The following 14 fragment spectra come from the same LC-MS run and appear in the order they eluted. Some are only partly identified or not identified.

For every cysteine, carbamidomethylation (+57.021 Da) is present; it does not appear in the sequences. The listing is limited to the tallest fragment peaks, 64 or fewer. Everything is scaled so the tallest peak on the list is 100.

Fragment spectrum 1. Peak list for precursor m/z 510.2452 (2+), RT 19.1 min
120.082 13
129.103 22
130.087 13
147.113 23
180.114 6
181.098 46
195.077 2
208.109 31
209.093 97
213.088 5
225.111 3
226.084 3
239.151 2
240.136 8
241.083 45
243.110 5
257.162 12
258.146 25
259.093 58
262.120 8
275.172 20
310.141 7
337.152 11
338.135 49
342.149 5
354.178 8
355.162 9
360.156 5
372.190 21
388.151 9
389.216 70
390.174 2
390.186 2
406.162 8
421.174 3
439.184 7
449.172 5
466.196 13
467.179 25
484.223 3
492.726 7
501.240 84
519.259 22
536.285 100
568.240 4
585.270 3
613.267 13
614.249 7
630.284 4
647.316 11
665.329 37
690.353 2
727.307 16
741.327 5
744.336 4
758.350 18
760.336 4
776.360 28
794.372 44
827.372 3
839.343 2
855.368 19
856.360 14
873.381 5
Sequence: QPEEFNQK [firm]
Assigned peaks: 536.285 is y4; 209.093 is b2-NH3; 501.240 is parent-H2O(2+); 389.216 is y3; 259.093 is int(EE); 338.135 is b3-NH3; 241.083 is int(EE-H2O); 794.372 is y6; 665.329 is y5; 208.109 is b2-H2O; 776.360 is y6-H2O; 258.146 is y2-NH3; 467.179 is b4-NH3; 147.113 is y1; 129.103 is y1-H2O; 519.259 is y4-NH3; 372.190 is y3-NH3; 275.172 is y2; 855.368 is b7-H2O; 727.307 is b6-H2O; 120.082 is immonium F; 613.267 is b5-H2O; 466.196 is b4-H2O; 130.087 is y1-NH3; 257.162 is y2-H2O; 337.152 is b3-H2O; 647.316 is y5-H2O; 388.151 is int(EEF-H2O); 355.162 is b3; 262.120 is int(FN); 406.162 is int(EEF); 614.249 is b5-NH3; 873.381 is b7; 243.110 is int(NQ)

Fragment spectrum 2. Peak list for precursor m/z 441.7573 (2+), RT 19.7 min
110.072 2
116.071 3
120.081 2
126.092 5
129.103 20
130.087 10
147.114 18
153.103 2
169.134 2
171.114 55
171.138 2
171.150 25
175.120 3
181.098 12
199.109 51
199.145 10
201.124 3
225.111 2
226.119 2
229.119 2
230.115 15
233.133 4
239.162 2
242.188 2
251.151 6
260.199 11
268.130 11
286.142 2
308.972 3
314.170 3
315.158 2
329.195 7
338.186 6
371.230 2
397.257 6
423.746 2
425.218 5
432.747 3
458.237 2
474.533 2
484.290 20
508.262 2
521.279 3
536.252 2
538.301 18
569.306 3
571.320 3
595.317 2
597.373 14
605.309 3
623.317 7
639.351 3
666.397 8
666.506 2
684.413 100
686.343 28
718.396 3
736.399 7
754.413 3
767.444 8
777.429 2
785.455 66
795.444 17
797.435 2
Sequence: PTSISHLK [firm]
Assigned peaks: 684.413 is y6; 785.455 is y7; 171.114 is a2; 199.109 is b2; 484.290 is y4; 129.103 is y1-H2O; 147.114 is y1; 597.373 is y5; 181.098 is b2-H2O; 260.199 is y2; 268.130 is b3-H2O; 130.087 is y1-NH3; 666.397 is y6-H2O; 767.444 is y7-H2O; 623.317 is b6; 736.399 is b7; 397.257 is y3; 251.151 is int(HL); 338.186 is int(ISH); 425.218 is int(SISH); 201.124 is int(SI); 432.747 is parent-H2O(2+); 718.396 is b7-H2O; 605.309 is b6-H2O; 110.072 is immonium H; 286.142 is b3; 242.188 is y2-H2O

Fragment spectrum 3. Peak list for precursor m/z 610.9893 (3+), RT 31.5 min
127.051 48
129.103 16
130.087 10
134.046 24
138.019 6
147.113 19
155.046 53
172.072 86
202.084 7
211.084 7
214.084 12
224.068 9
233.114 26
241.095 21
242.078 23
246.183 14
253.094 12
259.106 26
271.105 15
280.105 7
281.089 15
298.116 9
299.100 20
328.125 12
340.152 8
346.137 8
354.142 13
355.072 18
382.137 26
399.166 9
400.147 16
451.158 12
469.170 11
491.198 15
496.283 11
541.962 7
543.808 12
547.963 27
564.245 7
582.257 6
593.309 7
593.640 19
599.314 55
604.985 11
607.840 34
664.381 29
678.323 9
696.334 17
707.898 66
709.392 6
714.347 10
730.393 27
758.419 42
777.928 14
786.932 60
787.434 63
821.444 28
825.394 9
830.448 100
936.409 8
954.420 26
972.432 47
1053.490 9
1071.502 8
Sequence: GNSGTSIQSLRPHSYVK [firm]
Assigned peaks: 830.448 is y15(2+); 172.072 is b2; 707.898 is y12(2+); 787.434 is y14(2+) 13C; 786.932 is y14(2+); 155.046 is b2-NH3; 758.419 is y13(2+); 607.840 is y10(2+); 664.381 is y11(2+); 821.444 is y15-H2O(2+); 730.393 is y6; 259.106 is b3; 242.078 is b3-NH3; 241.095 is b3-H2O; 299.100 is b4-NH3; 147.113 is y1; 129.103 is y1-H2O; 400.147 is b5-NH3; 246.183 is y2; 777.928 is y14-H2O(2+); 543.808 is y9(2+); 604.985 is parent-H2O(3+); 496.283 is y4; 130.087 is y1-NH3; 298.116 is b4-H2O; 399.166 is b5-H2O; 202.084 is int(NS)

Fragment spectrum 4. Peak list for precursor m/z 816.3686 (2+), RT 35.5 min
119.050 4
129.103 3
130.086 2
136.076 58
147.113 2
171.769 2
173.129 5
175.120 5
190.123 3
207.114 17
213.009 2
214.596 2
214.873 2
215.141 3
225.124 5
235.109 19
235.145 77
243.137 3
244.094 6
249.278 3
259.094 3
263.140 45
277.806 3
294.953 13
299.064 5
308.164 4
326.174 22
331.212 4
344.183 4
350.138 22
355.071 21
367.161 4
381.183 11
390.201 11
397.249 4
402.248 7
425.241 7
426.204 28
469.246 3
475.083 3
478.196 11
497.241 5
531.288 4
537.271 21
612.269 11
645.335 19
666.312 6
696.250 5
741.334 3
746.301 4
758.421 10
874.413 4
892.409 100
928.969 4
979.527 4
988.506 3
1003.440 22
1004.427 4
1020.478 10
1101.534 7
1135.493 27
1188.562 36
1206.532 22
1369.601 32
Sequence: YVYADQPEEFNQ[+0.9840]K [fair] / YVYADQPEEFN[+0.9840]QK [speculative]
The fragments leave the site open.
Assigned peaks (top candidate): 892.409 is y7; 235.145 is a2; 136.076 is immonium Y; 263.140 is b2; 1369.601 is y11; 426.204 is b3; 1135.493 is y9; 1003.440 is y8-NH3; 1206.532 is y10; 350.138 is int(YAD); 537.271 is y4; 235.109 is int(YA); 207.114 is int(YA-CO); 612.269 is b5; 390.201 is y3; 478.196 is int(YADQ); 1020.478 is y8; 244.094 is int(DQ); 666.312 is y5; 497.241 is b4; 746.301 is int(PEEFNQ[+0.9840]); 469.246 is a4; 129.103 is y1-H2O; 259.094 is int(EE); 147.113 is y1; 130.086 is y1-NH3

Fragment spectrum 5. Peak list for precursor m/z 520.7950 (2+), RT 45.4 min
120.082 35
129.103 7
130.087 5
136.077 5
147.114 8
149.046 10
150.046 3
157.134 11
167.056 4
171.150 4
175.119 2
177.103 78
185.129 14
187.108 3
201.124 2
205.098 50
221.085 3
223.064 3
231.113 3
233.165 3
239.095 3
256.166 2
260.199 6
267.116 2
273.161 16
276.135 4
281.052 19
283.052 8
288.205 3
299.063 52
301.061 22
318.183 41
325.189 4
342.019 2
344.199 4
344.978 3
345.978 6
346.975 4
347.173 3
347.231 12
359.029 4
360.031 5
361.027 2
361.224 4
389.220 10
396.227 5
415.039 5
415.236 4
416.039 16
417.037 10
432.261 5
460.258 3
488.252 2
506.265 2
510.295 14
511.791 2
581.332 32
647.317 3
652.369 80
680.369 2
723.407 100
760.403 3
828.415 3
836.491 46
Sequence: GFLAAAYSLK [firm]
Assigned peaks: 723.407 is y7; 652.369 is y6; 177.103 is a2; 205.098 is b2; 836.491 is y8; 318.183 is b3; 120.082 is immonium F; 581.332 is y5; 185.129 is int(LA); 510.295 is y4; 347.231 is y3; 157.134 is int(LA-CO); 389.220 is b4; 147.114 is y1; 129.103 is y1-H2O; 260.199 is y2; 136.077 is immonium Y; 432.261 is a5; 130.087 is y1-NH3; 361.224 is a4; 460.258 is b5; 511.791 is parent-H2O(2+); 256.166 is int(LAA); 201.124 is int(SL)

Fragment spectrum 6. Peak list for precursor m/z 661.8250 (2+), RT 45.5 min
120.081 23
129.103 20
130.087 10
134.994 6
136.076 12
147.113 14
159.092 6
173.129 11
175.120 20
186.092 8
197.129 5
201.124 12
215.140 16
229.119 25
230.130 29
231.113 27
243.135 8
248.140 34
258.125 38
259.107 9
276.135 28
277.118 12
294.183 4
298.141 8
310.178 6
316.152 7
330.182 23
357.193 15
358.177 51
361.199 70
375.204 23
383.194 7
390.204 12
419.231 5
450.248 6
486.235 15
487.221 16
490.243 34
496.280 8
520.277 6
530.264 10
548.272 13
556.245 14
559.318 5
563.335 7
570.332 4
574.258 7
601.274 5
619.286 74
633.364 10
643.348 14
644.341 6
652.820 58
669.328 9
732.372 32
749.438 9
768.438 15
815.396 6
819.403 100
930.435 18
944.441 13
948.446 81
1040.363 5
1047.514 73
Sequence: QFVESIEEWR [firm]
Assigned peaks: 819.403 is y6; 948.446 is y7; 619.286 is y4; 1047.514 is y8; 361.199 is y2; 652.820 is parent-H2O(2+); 358.177 is b3-NH3; 258.125 is b2-H2O; 490.243 is y3; 248.140 is a2; 732.372 is y5; 276.135 is b2; 229.119 is int(VE); 120.081 is immonium F; 375.204 is b3; 175.120 is y1; 930.435 is y7-H2O; 215.140 is int(IE-CO); 487.221 is b4-NH3; 357.193 is b3-H2O; 486.235 is b4-H2O; 944.441 is b8-H2O; 201.124 is int(SI); 173.129 is int(SI-CO); 259.107 is b2-NH3; 243.135 is int(IE); 298.141 is int(VES-H2O); 574.258 is b5-NH3; 316.152 is int(VES); 815.396 is b7-H2O; 159.092 is immonium W; 601.274 is y4-H2O

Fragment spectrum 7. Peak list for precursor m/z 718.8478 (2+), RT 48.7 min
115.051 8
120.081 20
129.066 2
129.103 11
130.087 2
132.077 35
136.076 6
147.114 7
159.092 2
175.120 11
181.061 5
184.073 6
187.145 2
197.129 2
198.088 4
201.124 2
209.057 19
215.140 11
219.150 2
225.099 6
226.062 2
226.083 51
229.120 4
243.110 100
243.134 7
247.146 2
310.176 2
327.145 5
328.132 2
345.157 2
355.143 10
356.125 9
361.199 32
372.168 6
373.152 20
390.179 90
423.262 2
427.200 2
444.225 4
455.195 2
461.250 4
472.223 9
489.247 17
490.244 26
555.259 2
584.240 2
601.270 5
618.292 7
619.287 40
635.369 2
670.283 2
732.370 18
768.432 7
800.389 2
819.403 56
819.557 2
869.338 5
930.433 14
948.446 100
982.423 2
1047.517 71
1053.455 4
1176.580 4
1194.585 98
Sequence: NQFVESIEEWR [firm]
Assigned peaks: 948.446 is y7; 243.110 is b2; 1194.585 is y9; 390.179 is b3; 1047.517 is y8; 819.403 is y6; 226.083 is b2-NH3; 619.287 is y4; 361.199 is y2; 490.244 is y3; 373.152 is b3-NH3; 120.081 is immonium F; 732.370 is y5; 489.247 is b4; 930.433 is b8-NH3; 175.120 is y1; 215.140 is int(IE-CO); 472.223 is b4-NH3; 243.134 is int(IE); 618.292 is b5; 225.099 is b2-H2O; 372.168 is b3-H2O; 601.270 is b5-NH3; 461.250 is a4; 1176.580 is y9-H2O; 229.120 is int(VE); 201.124 is int(SI); 219.150 is int(FV-CO); 247.146 is int(FV); 159.092 is immonium W

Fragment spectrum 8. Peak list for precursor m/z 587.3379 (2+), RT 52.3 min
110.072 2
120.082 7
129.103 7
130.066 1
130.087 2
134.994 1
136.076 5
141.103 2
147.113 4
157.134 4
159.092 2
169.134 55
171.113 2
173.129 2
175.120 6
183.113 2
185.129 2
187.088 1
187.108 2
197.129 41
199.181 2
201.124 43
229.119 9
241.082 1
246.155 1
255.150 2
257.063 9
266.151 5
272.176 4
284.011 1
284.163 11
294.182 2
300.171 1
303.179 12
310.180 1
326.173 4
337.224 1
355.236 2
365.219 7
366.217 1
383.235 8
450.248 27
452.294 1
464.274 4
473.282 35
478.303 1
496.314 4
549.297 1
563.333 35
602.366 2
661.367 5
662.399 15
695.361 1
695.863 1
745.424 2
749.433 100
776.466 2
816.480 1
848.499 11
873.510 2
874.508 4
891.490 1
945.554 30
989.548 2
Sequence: DIPVSVIFGAR [firm]
Assigned peaks: 749.433 is y7; 169.134 is int(PV-CO); 201.124 is a2; 197.129 is int(PV); 563.333 is y5; 473.282 is y9(2+); 945.554 is y9; 450.248 is y4; 662.399 is y6; 303.179 is y3; 848.499 is y8; 284.163 is int(PVS); 229.119 is b2; 120.082 is immonium F; 175.120 is y1; 266.151 is int(PVS-H2O); 464.274 is y9-H2O(2+); 326.173 is b3; 496.314 is int(PVSVI); 187.108 is int(VS); 366.217 is y7-H2O(2+); 246.155 is y2

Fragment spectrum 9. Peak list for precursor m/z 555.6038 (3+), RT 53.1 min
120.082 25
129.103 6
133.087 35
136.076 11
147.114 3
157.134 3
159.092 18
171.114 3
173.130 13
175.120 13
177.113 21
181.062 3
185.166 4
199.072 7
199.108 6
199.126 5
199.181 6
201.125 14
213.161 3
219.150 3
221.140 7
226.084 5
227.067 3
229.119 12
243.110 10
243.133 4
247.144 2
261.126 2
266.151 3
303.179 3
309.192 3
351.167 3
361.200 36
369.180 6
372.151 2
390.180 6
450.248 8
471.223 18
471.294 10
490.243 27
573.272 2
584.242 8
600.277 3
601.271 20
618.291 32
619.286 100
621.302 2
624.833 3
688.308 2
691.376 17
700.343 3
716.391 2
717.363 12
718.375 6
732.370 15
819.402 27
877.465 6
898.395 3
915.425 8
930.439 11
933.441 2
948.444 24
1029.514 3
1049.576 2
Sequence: VENQFVESIEEWR [firm]
Assigned peaks: 619.286 is y4; 361.200 is y2; 618.291 is b5; 490.243 is y3; 819.402 is y6; 120.082 is immonium F; 948.444 is y7; 601.271 is b5-NH3; 471.223 is b4; 159.092 is immonium W; 732.370 is y5; 201.125 is a2; 175.120 is y1; 229.119 is b2; 717.363 is b6; 930.439 is y7-H2O; 243.110 is int(NQ); 915.425 is b8-H2O; 390.180 is int(NQF); 243.133 is int(IE); 1029.514 is y8-H2O; 600.277 is b5-H2O; 219.150 is int(FV-CO); 933.441 is b8; 372.151 is int(ENQ); 247.144 is int(FV)

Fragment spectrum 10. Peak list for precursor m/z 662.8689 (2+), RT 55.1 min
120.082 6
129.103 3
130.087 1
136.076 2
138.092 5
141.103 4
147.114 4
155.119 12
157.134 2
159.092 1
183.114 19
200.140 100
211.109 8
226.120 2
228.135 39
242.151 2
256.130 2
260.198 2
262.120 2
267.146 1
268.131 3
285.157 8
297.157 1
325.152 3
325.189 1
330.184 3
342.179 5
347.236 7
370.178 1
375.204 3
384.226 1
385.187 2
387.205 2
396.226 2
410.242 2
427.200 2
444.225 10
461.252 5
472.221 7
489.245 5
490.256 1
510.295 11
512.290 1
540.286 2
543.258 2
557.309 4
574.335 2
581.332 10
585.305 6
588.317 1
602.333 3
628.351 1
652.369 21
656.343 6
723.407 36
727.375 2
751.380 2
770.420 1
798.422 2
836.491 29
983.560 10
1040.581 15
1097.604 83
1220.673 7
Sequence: NLGGFLAAAYSLK [firm]
Assigned peaks: 200.140 is a2; 1097.604 is y11; 228.135 is b2; 723.407 is y7; 836.491 is y8; 652.369 is y6; 1040.581 is y10; 510.295 is y4; 581.332 is y5; 983.560 is y9; 211.109 is b2-NH3; 285.157 is b3; 472.221 is b5-NH3; 120.082 is immonium F; 656.343 is b7-NH3; 585.305 is b6-NH3; 461.252 is a5; 489.245 is b5; 342.179 is b4; 147.114 is y1; 268.131 is b3-NH3; 602.333 is b6; 375.204 is int(LGGF); 129.103 is y1-H2O; 325.152 is b4-NH3; 262.120 is int(GGF); 727.375 is b8-NH3; 260.198 is y2; 574.335 is a6; 136.076 is immonium Y; 798.422 is b9-NH3; 130.087 is y1-NH3; 267.146 is b3-H2O

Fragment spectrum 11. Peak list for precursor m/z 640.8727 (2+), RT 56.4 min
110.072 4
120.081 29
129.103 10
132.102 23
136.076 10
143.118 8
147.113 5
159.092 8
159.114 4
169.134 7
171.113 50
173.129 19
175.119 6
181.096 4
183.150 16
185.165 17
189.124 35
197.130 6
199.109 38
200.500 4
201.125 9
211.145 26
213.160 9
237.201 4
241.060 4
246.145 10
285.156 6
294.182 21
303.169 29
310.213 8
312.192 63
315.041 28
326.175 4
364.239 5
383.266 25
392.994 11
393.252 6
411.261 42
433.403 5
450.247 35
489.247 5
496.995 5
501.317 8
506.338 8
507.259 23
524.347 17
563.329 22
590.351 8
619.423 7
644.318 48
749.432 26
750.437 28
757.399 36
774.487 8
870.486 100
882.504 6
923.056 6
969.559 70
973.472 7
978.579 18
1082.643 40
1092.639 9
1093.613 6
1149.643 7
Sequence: TPLVLLHGFGGGL [firm]
Assigned peaks: 870.486 is y9; 969.559 is y10; 312.192 is b3; 171.113 is a2; 644.318 is y7; 411.261 is b4; 1082.643 is y11; 199.109 is b2; 757.399 is y8; 189.124 is y2; 120.081 is immonium F; 303.169 is y4; 211.145 is int(PL); 383.266 is a4; 507.259 is y6; 132.102 is y1; 294.182 is b3-H2O; 978.579 is b9; 185.165 is int(LV-CO); 524.347 is b5; 183.150 is int(PL-CO); 246.145 is y3; 213.160 is int(LV); 1092.639 is b11; 774.487 is b7; 506.338 is b5-H2O; 590.351 is y12(2+); 310.213 is int(PLV); 1149.643 is b12; 619.423 is b6-H2O; 285.156 is y4-H2O; 393.252 is b4-H2O; 364.239 is int(LLH); 181.096 is b2-H2O; 110.072 is immonium H

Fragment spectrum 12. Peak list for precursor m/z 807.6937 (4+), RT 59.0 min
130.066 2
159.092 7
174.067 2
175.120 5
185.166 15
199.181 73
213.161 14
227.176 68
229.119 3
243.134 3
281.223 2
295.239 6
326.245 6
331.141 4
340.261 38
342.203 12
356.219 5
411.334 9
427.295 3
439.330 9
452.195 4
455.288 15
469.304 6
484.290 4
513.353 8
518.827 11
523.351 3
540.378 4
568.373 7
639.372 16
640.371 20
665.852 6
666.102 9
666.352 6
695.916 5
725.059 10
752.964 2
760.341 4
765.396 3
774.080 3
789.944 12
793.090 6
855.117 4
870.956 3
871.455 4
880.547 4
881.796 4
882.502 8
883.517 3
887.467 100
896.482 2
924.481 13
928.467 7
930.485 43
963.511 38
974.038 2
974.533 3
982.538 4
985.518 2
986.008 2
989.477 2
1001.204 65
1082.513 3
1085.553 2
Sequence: LILVEPWGFPERPDLADQDRPIPVWIR [firm]
Assigned peaks: 887.467 is y22(3+); 199.181 is a2; 227.176 is b2; 1001.204 is y25(3+); 930.485 is y23(3+); 963.511 is y24(3+); 340.261 is b3; 640.371 is y10(2+); 185.166 is int(LV-CO); 455.288 is int(ILVE); 213.161 is int(LV); 789.944 is y13(2+); 342.203 is int(LVE); 518.827 is y8(2+); 725.059 is y18(3+); 439.330 is b4; 411.334 is a4; 568.373 is b5; 159.092 is immonium W; 793.090 is y20(3+); 326.245 is int(ILV); 175.120 is y1; 540.378 is a5; 855.117 is y21(3+); 880.547 is y7; 774.080 is y19(3+); 974.533 is y16(2+) 13C; 229.119 is int(VE); 974.038 is y16(2+)

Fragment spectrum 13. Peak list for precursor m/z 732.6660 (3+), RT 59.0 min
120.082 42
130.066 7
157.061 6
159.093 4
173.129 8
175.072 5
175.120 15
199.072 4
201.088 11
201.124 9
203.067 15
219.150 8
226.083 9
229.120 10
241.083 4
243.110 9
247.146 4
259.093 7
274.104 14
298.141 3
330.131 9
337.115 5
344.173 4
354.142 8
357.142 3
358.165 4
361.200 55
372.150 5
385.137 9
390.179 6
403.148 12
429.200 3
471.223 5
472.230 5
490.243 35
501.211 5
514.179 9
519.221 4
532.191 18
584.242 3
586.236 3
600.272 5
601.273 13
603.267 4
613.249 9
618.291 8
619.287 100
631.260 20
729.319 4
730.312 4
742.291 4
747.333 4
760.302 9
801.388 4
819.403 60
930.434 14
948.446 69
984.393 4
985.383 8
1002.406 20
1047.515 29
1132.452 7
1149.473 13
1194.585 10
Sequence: SDAEEVENQFVESIEEWR [firm]
Assigned peaks: 619.287 is y4; 948.446 is y7; 819.403 is y6; 361.200 is y2; 120.082 is immonium F; 490.243 is y3; 1047.515 is y8; 1002.406 is b9; 631.260 is b6; 532.191 is b5; 175.120 is y1; 203.067 is b2; 930.434 is y7-H2O; 274.104 is b3; 1149.473 is b10; 601.273 is y4-H2O; 403.148 is b4; 201.088 is int(AE); 1194.585 is y9; 229.120 is int(EV); 243.110 is int(NQ); 760.302 is b7; 514.179 is b5-H2O; 385.137 is b4-H2O; 330.131 is int(AEE); 613.249 is b6-H2O; 201.124 is int(SI); 985.383 is b9-NH3; 354.142 is int(ENQ-H2O); 219.150 is int(FV-CO); 173.129 is int(SI-CO); 259.093 is int(EE); 1132.452 is b10-NH3; 390.179 is int(NQF); 472.230 is y3-H2O; 372.150 is int(ENQ); 471.223 is int(VENQ); 175.072 is a2; 344.173 is y2-NH3; 159.093 is immonium W; 801.388 is y6-H2O; 519.221 is int(ENQF); 742.291 is b7-H2O; 603.267 is a6; 241.083 is int(EE-H2O); 984.393 is b9-H2O; 247.146 is int(FV); 358.165 is int(EEV); 429.200 is int(AEEV)

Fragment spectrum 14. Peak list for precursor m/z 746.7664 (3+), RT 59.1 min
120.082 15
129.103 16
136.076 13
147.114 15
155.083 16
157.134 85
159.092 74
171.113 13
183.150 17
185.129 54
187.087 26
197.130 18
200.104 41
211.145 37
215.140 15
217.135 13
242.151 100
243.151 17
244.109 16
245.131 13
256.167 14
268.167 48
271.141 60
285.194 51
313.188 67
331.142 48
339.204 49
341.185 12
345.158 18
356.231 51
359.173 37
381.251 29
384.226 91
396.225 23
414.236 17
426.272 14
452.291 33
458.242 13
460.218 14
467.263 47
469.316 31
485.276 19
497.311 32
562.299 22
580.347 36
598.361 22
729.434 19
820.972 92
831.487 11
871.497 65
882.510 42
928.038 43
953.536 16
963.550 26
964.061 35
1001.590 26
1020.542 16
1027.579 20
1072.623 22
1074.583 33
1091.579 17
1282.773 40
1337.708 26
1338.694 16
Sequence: ALGAALTPFN[+0.9840]PLAGLRIAGPFGL [good]
Assigned peaks: 242.151 is b3; 820.972 is y16(2+); 384.226 is b5; 157.134 is a2; 313.188 is b4; 871.497 is y17(2+); 185.129 is b2; 356.231 is a5; 285.194 is a4; 339.204 is int(PLAG); 928.038 is y18(2+); 200.104 is int(GAA); 359.173 is int(GPFG); 580.347 is b7-H2O; 452.291 is int(PLAGL); 497.311 is b6; 469.316 is a6; 963.550 is y19(2+); 598.361 is b7; 1027.579 is y21(2+); 120.082 is immonium F; 256.167 is int(AAL); 171.113 is y2-H2O

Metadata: Taxonomy: Homo sapiens. Fragmentation: HCD.